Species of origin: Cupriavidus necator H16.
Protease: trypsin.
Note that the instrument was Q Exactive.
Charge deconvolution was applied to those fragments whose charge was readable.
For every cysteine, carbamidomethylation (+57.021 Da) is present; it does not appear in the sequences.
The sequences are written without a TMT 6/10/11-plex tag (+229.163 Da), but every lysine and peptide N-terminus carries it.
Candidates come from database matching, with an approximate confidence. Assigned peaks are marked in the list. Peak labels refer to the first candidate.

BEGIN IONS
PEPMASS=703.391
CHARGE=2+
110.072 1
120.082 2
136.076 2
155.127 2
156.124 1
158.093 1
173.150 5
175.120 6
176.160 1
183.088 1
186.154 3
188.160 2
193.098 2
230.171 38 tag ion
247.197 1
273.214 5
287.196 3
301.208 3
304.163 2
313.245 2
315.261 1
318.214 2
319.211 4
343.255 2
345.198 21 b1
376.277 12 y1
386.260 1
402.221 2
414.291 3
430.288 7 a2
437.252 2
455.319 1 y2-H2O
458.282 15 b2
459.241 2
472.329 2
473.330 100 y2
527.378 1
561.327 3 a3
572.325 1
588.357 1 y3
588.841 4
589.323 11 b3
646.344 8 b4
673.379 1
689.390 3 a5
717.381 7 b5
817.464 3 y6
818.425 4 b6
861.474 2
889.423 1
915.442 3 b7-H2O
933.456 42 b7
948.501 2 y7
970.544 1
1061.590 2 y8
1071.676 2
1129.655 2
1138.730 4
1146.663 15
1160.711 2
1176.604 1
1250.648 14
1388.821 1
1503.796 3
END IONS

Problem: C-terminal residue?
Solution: K, lysine.

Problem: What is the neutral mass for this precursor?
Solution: 1404.767 Da, calculated as (m/z − 1.00728) × 2.

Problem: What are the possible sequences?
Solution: DLMGATDPK, probability 0.99

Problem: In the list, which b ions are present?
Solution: b1, b2, b3, b4, b5, b6 and b7.

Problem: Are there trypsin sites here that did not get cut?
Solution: Zero.